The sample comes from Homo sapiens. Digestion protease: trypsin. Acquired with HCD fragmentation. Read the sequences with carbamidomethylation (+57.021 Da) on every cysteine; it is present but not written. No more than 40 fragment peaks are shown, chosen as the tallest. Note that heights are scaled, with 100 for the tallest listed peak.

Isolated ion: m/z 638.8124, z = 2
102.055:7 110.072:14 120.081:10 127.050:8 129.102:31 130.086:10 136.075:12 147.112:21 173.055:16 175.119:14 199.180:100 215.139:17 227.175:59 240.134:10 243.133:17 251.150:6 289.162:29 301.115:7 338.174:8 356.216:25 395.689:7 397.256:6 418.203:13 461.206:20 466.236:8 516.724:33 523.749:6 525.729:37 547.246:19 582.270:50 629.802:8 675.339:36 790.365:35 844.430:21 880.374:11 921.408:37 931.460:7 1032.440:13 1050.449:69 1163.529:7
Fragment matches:
  175.119 y1 +R
  289.162 y2 +N
  418.203 y3 +E
  547.246 y4 +E
  675.339 y5 +K
  338.174 y5++
  790.365 y6 +D
  395.689 y6++
  921.408 y7 +M
  461.206 y7++
  1050.449 y8 +E
  525.729 y8++
  1163.529 y9 +L
  582.270 y9++
  227.175 b2 +IL
  356.216 b3 +E
  1032.440 y8-H2O
  516.724 y8-H2O++
  199.180 a2
  629.802 parent-H2O++
  215.139 int. LE-CO
  243.133 int. LE
  102.055 imm. E
Best match: ILEMDKEENR, 99%
Chemical formula: C52H89N15O20S; Error: -2.1 ppm; Share of listed intensity explained: 76%; Cleavages seen: 9 of 9; From protein: RNA demethylase ALKBH5 (ALKBH5, Q6P6C2); Location: 339-348; Precursor neutral mass: 1275.610 Da; Residues whose order the peaks leave open: none